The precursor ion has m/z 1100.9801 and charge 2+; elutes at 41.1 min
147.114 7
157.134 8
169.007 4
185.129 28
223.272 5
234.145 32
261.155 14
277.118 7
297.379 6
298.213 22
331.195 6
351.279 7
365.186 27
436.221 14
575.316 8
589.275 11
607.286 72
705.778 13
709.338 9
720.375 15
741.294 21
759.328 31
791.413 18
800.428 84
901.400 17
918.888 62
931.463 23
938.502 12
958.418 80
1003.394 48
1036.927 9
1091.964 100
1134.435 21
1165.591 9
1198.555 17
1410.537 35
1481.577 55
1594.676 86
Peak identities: y1 = 147.114, y2 = 234.145, y3 = 365.186, y4 = 436.221, y6 = 607.286, y7 = 720.375, y8 = 791.413, y11 = 1198.555, y17^2 = 958.418, b7 = 759.328, b9 = 1003.394, b10 = 1134.435, b12 = 1410.537, b12^2 = 705.778, b13 = 1481.577, b13^2 = 741.294, b14 = 1594.676, b17^2 = 918.888, y6-H2O = 589.275, precursor-H2O^2 = 1091.964, int AI-CO = 157.134, int AI = 185.129, int FE = 277.118
Top hit: IGDDRSDEDMFEAIGNAMSK, high
Molecular formula: C89H141N25O36S2; Backbone bonds with an ion: 11 of 19; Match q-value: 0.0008; Species: Arabidopsis thaliana; Termini: one end was not made by the enzyme

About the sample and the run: Taxonomy: Arabidopsis thaliana. Cleaved with trypsin.